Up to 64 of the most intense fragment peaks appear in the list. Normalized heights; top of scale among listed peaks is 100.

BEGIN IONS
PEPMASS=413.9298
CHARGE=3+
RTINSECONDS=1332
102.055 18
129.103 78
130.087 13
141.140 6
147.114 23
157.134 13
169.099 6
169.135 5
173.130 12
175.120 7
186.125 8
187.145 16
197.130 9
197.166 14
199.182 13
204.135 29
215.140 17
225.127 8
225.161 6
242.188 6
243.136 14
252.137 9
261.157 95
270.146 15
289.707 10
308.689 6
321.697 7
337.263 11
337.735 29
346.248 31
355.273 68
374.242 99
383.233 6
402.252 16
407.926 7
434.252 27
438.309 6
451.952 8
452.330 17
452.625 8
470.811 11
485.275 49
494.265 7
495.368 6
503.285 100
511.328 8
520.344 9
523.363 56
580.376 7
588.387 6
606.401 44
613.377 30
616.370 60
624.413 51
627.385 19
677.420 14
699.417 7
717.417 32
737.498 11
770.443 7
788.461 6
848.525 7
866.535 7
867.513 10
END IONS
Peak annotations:
147.114,y1 +K
204.135,y2 +G
261.157,y3 +G
374.242,y4 +L
503.285,y5 +E
616.370,y6 +L
308.689,y6++
717.417,y7 +T
788.461,y8 +A
242.188,b2 +KL
355.273,b3 +I
452.330,b4 +P
523.363,b5 +A
624.413,b6 +T
737.498,b7 +L
866.535,b8 +E
129.103,y1-H2O
130.087,y1-NH3
186.125,y2-H2O
485.275,y5-H2O
770.443,y8-H2O
434.252,y9-H2O++
225.161,b2-NH3
337.263,b3-H2O
169.135,b3-H2O++
606.401,b6-H2O
848.525,b8-H2O
495.368,a5
407.926,precursor-H2O+++
169.099,int. PA
187.145,int. TL-CO
197.130,int. TL-H2O
215.140,int. TL
225.127,int. LE-H2O
243.136,int. LE
252.137,int. PAT-H2O
270.146,int. PAT
383.233,int. IPAT
102.055,imm(E)
Top hit: KLIPATLELGGK (very strong)
Chemical formula: C57H102N14O16
Error: +6.2 ppm
Intensity explained: 77%
Bond coverage: 10 of 11
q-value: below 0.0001
Organism: Acididesulfobacillus acetoxydans
Observed mass: 1238.768 Da

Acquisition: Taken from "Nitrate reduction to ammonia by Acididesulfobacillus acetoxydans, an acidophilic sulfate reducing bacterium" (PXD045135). The biological source of the sample is Acididesulfobacillus acetoxydans. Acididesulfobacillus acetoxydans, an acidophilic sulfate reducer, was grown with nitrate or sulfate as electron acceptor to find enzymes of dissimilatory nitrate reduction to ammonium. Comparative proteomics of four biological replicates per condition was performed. Conditions of this sample: strain: DSM 29876; material: cells; medium: anoxic basal medium with glycerol and yeast extract; time: mid-exponential phase; treatment: sulfate as electron acceptor (20 mM sulfate). Protein digestion was performed with trypsin. Fragmentation: HCD; instrument: Orbitrap Exploris 480.